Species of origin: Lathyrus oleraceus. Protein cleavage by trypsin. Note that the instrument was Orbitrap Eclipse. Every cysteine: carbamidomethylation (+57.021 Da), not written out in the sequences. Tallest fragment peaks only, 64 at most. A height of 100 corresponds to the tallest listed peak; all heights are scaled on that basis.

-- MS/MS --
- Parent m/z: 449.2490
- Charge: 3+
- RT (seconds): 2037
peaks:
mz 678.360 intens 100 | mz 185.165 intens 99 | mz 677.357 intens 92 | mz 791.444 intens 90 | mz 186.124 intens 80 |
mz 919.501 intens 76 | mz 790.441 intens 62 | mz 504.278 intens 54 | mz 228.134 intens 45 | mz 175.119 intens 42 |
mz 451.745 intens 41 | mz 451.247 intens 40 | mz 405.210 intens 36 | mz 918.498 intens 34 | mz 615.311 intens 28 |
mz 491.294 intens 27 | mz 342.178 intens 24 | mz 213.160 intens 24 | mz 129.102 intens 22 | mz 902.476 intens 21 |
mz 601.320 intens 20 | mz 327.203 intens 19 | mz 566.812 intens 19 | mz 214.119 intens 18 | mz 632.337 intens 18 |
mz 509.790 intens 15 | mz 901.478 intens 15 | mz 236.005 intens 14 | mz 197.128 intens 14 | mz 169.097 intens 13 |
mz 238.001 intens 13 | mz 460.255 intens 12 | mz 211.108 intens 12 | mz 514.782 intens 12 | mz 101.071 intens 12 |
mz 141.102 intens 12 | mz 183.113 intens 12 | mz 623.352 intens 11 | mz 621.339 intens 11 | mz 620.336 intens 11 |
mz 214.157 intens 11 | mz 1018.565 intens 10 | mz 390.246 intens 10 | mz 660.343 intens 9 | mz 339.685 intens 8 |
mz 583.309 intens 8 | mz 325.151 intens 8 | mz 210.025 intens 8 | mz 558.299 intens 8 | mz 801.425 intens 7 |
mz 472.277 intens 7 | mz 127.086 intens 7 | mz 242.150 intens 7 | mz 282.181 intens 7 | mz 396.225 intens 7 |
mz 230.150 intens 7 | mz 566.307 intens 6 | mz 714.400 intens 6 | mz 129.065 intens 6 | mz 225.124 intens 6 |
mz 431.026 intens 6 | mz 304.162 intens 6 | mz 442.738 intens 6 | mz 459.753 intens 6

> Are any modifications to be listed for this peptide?
No reportable modification.

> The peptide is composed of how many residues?
Residues: 11.

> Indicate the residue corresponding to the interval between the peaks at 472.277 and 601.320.
gap=129.043; residue=glutamate (E); residue mass=129.043

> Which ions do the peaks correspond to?
- y1, 175.119
- y2, 304.162
- y3, 405.210
- y4, 504.278
- y5, 632.337
- b2, 230.150
- b4, 472.277
- b5, 601.320
- b6, 714.400
- y5-NH3, 615.311
- b5-H2O, 583.309
- imm Q, 101.071

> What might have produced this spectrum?
* TKEIELQVTER | confident

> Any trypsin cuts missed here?
It contains 1, located after K2.

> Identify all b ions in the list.
b2, b4, b5 and b6.

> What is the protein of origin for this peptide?
Chaperone protein ClpC, chloroplastic (P35100, Pisum sativum), residues 837 to 847 (shared; other genes: 1).

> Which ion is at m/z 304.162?
The signal at m/z 304.162 corresponds to y2, namely the last 2 residues (ER), charge 1+.